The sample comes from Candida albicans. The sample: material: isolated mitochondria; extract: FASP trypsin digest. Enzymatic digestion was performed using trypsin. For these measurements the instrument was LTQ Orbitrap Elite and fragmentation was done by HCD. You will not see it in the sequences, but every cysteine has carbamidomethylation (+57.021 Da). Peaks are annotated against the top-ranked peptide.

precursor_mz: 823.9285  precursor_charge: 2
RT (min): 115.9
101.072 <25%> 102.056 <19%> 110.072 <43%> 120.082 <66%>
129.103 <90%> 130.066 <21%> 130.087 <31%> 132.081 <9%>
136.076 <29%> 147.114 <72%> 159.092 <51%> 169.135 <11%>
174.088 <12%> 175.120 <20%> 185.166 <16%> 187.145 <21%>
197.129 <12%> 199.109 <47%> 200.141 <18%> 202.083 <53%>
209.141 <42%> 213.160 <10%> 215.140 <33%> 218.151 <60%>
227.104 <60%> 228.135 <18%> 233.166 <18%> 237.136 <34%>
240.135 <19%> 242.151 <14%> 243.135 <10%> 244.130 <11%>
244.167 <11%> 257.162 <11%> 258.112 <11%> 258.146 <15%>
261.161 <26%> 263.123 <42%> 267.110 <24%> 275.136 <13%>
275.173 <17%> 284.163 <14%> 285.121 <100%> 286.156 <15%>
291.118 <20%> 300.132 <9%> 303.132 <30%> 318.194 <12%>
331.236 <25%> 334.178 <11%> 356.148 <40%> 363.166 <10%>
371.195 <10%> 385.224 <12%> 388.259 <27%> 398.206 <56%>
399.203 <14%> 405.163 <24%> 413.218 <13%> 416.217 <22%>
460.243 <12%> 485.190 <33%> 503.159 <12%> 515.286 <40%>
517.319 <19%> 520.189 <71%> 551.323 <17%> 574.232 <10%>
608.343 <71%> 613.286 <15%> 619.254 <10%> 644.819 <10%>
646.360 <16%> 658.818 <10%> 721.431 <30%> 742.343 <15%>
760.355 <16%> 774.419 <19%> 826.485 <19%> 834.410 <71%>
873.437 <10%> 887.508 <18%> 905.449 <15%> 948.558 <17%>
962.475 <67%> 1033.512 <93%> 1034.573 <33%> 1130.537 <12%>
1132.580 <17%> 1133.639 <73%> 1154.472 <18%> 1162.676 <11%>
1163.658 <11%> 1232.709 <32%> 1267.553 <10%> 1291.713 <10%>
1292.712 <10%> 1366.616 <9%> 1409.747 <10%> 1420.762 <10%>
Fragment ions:
101.072  Q immonium
102.056  E immonium
120.082  F immonium
129.103  y1-H2O+
130.087  y1-NH3+
147.114  y1+
159.092  W immonium
199.109  a2+
200.141  y2-H2O+
218.151  y2+
227.104  b2+
331.236  y3+
356.148  b3+
371.195  internal IQE
485.190  b4+
517.319  y4+
613.286  b5+
646.360  y5+
658.818  b10++
742.343  b6-H2O+
760.355  b6+
774.419  y6+
873.437  b7+
887.508  y7+
1034.573  y8+
1130.537  b9+
1162.676  y9+
1291.713  y10+
1292.712  y10+ 13C
1420.762  y11+
Leading candidate: PEEEKFIQEWLAK (confidence 0.99)
PTMs: none | Share of listed intensity explained: 33% | Cleavages seen: 11 of 12 | Precursor neutral mass: 1645.842 Da | Specificity: one end was not made by the enzyme